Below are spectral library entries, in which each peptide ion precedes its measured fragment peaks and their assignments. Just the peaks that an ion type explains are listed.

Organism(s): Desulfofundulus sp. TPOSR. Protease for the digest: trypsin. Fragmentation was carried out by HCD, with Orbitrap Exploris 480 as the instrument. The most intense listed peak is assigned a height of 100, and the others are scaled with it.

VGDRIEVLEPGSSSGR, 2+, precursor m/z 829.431
129.103 12 "a2" / 158.094 6 "y1-NH3" / 175.120 12 "y1" / 302.145 5 "y3-NH3" / 411.200 7 "b4-NH3" / 428.228 18 "b4" / 630.286 15 "y7-NH3" / 647.313 100 "y7" / 653.330 9 "b6-NH3" / 670.352 18 "b6" /
693.872 48 "y13 2+" / 694.372 57 "y13 2+ M+1" / 752.385 6 "b7-NH3" / 769.419 7 "b7" / 776.362 10 "y8" / 820.426 25 "prec-H2O 2+" / 820.925 43 "prec-NH3 2+" / 882.513 10 "b8" / 889.434 16 "y9" / 983.554 10 "a9" /
988.504 20 "y10" / 1011.552 87 "b9" / 1117.552 14 "y11" / 1230.642 15 "y12" / 1483.726 9 "b15" / 1501.777 7 "y14"
Reliability: confident

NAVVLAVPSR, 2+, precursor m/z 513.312
158.093 26 "a2" / 175.119 21 "y1" / 186.088 36 "b2" / 257.162 8 "a3" / 285.156 55 "b3" / 342.174 9 "y3-NH3" / 359.203 14 "y3" / 384.225 15 "b4" / 458.273 12 "y4" / 529.312 49 "y5" /
642.396 70 "y6" / 741.463 100 "y7" / 840.537 26 "y8"
Reliability: confident

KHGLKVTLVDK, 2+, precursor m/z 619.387
101.108 2 "a1" / 110.072 14 "imm(H)" / 129.103 25 "y1-H2O" / 130.087 7 "y1-NH3" / 147.113 18 "y1" / 195.089 4 "int. HG" / 244.131 4 "y2-H2O" / 248.153 3 "b2-H2O" / 249.136 3 "b2-NH3" / 262.141 28 "y2" /
266.162 13 "b2" / 308.175 2 "int. HGL" / 361.206 7 "y3" / 436.268 6 "b4" / 439.283 3 "b8 2+" / 474.295 4 "y4" / 486.812 2 "y9 2+" / 488.821 4 "b9 2+" / 546.336 15 "b10 2+" / 555.340 100 "y10 2+" /
564.369 2 "b5" / 575.342 8 "y5" / 663.429 3 "b6" / 674.412 6 "y6" / 764.478 2 "b7" / 802.508 10 "y7" / 877.571 8 "b8" / 915.592 6 "y8" / 954.603 2 "y9-H2O" / 972.614 49 "y9" /
1091.661 10 "b10" / 1109.672 12 "y10"
Reliability: confident

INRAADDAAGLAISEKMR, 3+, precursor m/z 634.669
143.118 7 "int. GL-CO" / 157.134 8 "int. LA-CO" / 171.113 5 "int. GL" / 175.119 10 "y1" / 185.129 5 "int. LA" / 242.151 5 "int. AGL" / 306.158 5 "y2" / 325.670 10 "y5 2+" / 378.688 8 "b7 2+" / 382.212 15 "y6 2+" /
414.205 11 "b8 2+" / 417.730 20 "y7 2+" / 434.257 13 "y3" / 449.723 8 "b9 2+" / 474.274 9 "y8 2+" / 478.235 20 "b10 2+" / 502.785 17 "y9 2+" / 534.779 13 "b11 2+" / 538.298 5 "y10 2+" / 563.299 17 "y4" /
570.295 7 "b12 2+" / 628.671 9 "prec-H2O 3+" / 628.993 6 "prec-NH3 3+" / 641.336 8 "b6" / 650.331 85 "y5" / 756.367 22 "b7" / 763.416 72 "y6" / 827.403 26 "b8" / 834.454 81 "y7" / 898.440 17 "b9" /
947.544 11 "y8" / 955.464 100 "b10" / 1004.558 28 "y9" / 1068.550 16 "b11" / 1075.600 6 "y10" / 1139.587 24 "b12"
Reliability: confident